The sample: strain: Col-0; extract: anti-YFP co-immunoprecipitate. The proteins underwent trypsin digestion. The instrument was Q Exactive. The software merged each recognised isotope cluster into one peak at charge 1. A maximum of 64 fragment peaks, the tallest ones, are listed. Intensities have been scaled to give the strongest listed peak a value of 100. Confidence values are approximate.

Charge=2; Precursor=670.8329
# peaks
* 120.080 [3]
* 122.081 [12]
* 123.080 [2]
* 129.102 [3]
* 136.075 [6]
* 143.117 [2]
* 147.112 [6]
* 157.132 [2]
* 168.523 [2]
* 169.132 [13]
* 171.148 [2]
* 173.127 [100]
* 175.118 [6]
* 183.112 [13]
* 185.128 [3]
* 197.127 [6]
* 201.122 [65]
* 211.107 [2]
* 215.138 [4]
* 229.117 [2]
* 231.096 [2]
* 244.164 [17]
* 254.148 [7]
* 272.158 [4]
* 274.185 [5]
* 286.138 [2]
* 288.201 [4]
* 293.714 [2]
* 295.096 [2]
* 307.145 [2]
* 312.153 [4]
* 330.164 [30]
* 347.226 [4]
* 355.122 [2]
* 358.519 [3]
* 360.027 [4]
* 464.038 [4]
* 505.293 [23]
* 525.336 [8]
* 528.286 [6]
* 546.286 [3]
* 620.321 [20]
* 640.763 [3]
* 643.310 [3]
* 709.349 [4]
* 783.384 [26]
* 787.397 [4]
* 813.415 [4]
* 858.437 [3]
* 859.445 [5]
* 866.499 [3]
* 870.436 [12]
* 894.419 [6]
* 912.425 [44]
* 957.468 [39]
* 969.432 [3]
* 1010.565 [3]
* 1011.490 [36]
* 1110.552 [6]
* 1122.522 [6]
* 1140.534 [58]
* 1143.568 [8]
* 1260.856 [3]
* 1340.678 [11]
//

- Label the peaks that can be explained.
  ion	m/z
y1 +K	147.112
y3 +SL	347.226
y5 +GT	505.293
y6 +D	620.321
y7 +Y	783.384
y8 +E	912.425
y9 +V	1011.490
y10 +E	1140.534
b2 +SI	201.122
b3 +E	330.164
y1-H2O	129.102
y8-H2O	894.419
y10-H2O	1122.522
b2-H2O	183.112
b3-H2O	312.153
a2	173.127
int(EV-H2O)	211.107
int(EV)	229.117
immonium Y	136.075

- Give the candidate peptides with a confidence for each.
  SIEVEYDGTSLK (confidence 99%)

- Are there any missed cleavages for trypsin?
  No site was missed.